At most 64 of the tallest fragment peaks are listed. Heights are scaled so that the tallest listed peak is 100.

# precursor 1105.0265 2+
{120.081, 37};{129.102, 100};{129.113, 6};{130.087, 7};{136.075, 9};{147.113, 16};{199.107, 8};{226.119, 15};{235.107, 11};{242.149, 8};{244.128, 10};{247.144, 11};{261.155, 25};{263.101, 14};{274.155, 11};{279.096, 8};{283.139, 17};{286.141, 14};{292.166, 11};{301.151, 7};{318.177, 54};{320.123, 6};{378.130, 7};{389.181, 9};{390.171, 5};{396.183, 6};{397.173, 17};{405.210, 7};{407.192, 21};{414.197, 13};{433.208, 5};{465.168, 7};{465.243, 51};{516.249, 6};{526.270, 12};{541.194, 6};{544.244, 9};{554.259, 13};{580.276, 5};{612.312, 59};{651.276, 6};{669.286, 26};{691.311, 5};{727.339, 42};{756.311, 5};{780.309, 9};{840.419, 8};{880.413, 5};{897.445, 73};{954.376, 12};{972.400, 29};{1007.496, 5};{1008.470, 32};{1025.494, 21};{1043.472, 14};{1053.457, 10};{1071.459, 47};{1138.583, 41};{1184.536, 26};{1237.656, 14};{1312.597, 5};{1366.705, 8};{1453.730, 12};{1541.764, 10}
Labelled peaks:
y1+: 147.113
y2+: 261.155
y3+: 318.177
y4+: 465.243
y5+: 612.312
y6+: 727.339
y7+: 840.419
y8+: 897.445
y9+: 1025.494
y10+: 1138.583
y11+: 1237.656
y12+: 1366.705
y13+: 1453.730
b2+: 292.166
b3+: 407.192
b4+: 554.259
b5+: 669.286
b6+: 756.311
b8+: 972.400
b9+: 1071.459
b10+: 1184.536
b11+: 1312.597
y1-H2O+: 129.102
y1-NH3+: 130.087
y2-NH3+: 244.128
y3-NH3+: 301.151
y8-NH3+: 880.413
y9-H2O+: 1007.496
y9-NH3+: 1008.470
b2-H2O+: 274.155
b3-H2O+: 389.181
b3-NH3+: 390.171
b5-H2O+: 651.276
b8-H2O+: 954.376
b9-H2O+: 1053.457
a9+: 1043.472
internal DF-CO: 235.107
internal LQ: 242.149
internal DF: 263.101
internal YD: 279.096
internal GLD: 286.141
internal DFD: 378.130
internal QGLD: 414.197
internal GLDF: 433.208
internal YDFD: 541.194
imm F: 120.081
imm Y: 136.075
Top candidate: KYDFDSSEVLQGLDFFGNK
ID confidence: 0.99
PTMs: none
Elemental formula: C101H145N23O33
Calculated monoisotopic mass: 2208.0375 Da
Intensity explained: 86%
Order taken from the database: K1-Y2

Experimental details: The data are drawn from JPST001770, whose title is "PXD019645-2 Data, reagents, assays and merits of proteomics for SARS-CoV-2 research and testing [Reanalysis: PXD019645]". Proteins were proteolysed with trypsin. Acquisition instrument: Orbitrap Fusion Lumos.